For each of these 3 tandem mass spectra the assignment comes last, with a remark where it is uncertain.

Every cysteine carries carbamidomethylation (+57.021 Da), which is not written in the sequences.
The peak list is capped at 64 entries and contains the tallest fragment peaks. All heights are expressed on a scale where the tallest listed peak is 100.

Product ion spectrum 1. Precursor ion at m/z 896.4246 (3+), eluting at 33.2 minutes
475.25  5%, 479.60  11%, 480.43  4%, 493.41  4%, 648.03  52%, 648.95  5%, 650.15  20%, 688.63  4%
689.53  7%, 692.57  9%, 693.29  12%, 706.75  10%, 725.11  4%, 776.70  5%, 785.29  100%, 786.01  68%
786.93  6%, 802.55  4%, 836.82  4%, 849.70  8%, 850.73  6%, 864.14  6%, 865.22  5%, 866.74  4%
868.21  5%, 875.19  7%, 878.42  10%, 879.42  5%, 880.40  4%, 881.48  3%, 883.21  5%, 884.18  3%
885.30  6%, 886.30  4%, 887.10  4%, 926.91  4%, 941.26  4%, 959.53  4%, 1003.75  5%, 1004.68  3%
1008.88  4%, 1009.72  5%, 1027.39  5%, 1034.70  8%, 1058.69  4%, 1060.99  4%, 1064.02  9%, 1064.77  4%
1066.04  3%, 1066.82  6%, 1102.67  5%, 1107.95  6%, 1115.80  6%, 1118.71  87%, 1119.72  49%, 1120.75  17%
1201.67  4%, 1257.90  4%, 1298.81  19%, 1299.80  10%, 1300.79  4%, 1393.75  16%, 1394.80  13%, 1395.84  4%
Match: not identified

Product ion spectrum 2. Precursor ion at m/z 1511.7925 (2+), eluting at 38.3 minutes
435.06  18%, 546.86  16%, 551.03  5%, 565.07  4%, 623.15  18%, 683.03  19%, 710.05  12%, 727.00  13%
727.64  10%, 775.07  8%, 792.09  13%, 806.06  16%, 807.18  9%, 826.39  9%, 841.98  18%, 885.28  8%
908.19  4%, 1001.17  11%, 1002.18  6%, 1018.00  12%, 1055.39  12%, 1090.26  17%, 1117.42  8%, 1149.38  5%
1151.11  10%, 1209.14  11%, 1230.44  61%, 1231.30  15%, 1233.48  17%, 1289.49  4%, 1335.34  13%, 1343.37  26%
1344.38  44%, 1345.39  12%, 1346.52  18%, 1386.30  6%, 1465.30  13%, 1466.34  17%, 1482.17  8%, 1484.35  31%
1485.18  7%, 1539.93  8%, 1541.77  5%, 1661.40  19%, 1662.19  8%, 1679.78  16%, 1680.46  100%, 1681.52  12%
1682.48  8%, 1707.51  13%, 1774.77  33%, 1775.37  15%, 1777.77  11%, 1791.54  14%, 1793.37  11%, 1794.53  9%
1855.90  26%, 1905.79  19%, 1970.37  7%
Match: HIADLAGNPEVILPVPAFNVIN(deam)GGSHAGNK (70%); else HIADLAGNPEVILPVPAFN(deam)VINGGSHAGNK (10%); else HIADLAGNPEVILPVPAFNVINGGSHAGN(deam)K (5%); else another sequence or form (15%)
Positional isomers that this scan does not fully resolve.
Assigned peaks, taking the likeliest candidate:
1230.44: b12
1774.77: y18-H2O
1343.37: b13
1905.79: y19
841.98: y9
1679.78: y17
1231.30: b12 M+1
1707.51: b17
792.09: b8
727.00: y8
710.05: y8-NH3
1001.17: b10-NH3
775.07: b8-NH3
1539.93: b15
1117.42: b11
1002.18: b10-NH3 M+1
1386.30: y14

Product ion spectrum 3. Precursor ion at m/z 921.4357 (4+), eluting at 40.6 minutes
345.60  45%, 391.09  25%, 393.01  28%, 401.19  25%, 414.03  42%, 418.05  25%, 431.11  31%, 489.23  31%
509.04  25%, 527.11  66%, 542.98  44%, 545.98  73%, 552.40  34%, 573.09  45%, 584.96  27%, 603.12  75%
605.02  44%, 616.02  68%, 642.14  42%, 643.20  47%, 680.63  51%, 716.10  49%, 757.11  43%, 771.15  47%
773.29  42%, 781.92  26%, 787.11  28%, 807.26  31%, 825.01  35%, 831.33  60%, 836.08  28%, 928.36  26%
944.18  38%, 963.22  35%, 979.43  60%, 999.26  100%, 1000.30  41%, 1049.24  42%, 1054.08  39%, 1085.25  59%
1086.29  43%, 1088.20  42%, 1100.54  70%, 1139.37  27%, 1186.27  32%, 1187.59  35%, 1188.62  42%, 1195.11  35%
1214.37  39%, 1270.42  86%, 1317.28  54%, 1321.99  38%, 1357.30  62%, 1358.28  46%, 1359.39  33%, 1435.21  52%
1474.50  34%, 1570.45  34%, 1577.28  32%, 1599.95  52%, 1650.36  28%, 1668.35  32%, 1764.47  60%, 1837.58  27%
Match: ADLMDRLQAALDNEAGGRPAMEPGN(deam)GSLDLGGDAAGR (70%); else ADLMDRLQAALDN(deam)EAGGRPAMEPGNGSLDLGGDAAGR (10%); else another sequence or form (20%)
Positional isomers that this scan does not fully resolve.
Assigned peaks, taking the likeliest candidate:
603.12: y7
545.98: y6 or b5
1357.30: y15
831.33: y9
1085.25: b10
716.10: y8
1358.28: y15 M+1
542.98: b10^2+
1086.29: b10 M+1
1088.20: y12
944.18: y10
431.11: b4
489.23: y5
787.11: a7
836.08: y18-H2O^2+ or y18-NH3^2+
584.96: y7-H2O

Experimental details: The sample originates from Mus musculus. Protease used: trypsin. For these measurements the instrument was LTQ Orbitrap Velos. Fragment masses are of low resolution, good to about 0.5 m/z.